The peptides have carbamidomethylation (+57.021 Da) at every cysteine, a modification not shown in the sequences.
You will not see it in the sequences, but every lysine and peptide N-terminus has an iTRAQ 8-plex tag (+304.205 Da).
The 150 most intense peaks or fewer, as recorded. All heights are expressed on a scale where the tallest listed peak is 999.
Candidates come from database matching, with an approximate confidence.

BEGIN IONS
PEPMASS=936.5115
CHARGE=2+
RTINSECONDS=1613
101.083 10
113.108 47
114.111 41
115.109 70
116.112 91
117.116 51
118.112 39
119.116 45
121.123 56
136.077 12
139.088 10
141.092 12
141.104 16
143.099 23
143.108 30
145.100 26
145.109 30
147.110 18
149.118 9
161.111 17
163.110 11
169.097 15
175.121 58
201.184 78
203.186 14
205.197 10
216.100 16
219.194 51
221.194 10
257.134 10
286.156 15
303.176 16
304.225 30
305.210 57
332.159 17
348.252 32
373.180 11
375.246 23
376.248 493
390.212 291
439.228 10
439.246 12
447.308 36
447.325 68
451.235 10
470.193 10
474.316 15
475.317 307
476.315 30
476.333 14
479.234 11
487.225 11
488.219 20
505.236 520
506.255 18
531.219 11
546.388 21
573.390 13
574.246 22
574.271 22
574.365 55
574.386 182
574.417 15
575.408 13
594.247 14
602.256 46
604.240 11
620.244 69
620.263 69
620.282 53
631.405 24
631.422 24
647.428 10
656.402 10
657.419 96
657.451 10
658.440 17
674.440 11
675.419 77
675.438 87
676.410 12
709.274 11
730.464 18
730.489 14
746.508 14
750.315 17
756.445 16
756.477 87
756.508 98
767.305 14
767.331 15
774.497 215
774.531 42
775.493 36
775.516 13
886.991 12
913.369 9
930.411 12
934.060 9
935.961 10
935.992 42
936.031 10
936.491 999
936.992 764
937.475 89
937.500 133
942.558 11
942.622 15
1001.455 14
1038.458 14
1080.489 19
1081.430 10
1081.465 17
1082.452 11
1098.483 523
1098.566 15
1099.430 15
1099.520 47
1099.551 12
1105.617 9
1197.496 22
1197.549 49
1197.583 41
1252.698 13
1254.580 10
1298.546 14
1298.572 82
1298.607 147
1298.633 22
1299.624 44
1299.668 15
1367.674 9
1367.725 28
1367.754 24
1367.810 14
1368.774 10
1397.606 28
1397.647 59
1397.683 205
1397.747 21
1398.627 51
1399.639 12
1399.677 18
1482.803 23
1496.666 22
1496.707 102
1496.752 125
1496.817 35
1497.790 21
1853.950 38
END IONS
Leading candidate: unknown
Observed mass: 1871.008 Da

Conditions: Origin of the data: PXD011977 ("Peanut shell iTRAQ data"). Sample species: Arachis hypogaea. Experimental condition: run type: fraction series; material: shell; extract: high-pH reversed-phase peptide fraction; itraq channels: mixed treatment conditions. Digestion enzyme: trypsin. Analysis was carried out on TripleTOF 5600.